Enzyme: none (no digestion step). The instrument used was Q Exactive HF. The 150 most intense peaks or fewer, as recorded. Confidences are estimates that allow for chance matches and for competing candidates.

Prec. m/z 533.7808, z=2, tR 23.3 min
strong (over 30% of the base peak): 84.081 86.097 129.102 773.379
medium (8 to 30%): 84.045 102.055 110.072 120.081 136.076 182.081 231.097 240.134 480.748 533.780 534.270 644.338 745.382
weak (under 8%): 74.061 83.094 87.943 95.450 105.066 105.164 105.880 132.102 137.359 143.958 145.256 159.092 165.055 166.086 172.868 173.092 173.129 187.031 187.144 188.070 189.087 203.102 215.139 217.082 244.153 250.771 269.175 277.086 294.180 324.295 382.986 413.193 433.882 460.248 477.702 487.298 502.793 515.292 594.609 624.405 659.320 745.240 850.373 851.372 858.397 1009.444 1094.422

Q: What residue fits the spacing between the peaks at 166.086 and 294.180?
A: Spacing 128.094 -> lysine (K), residue mass 128.095.

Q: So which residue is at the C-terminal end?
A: That is phenylalanine (F).

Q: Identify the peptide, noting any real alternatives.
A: {"TSRAVEEKF": "99%"}

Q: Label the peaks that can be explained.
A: y1 +F at 166.086, y2 +K at 294.180, b2 +TS at 189.087, b5 +RAV at 515.292, b6 +E at 644.338, b7 +E at 773.379, a1 at 74.061, a5 at 487.298, a7 at 745.382, parent²⁺ at 533.780, Imm-E-H2O at 84.045, Imm-K-NH3 at 84.081, Imm-E at 102.055, Imm-F at 120.081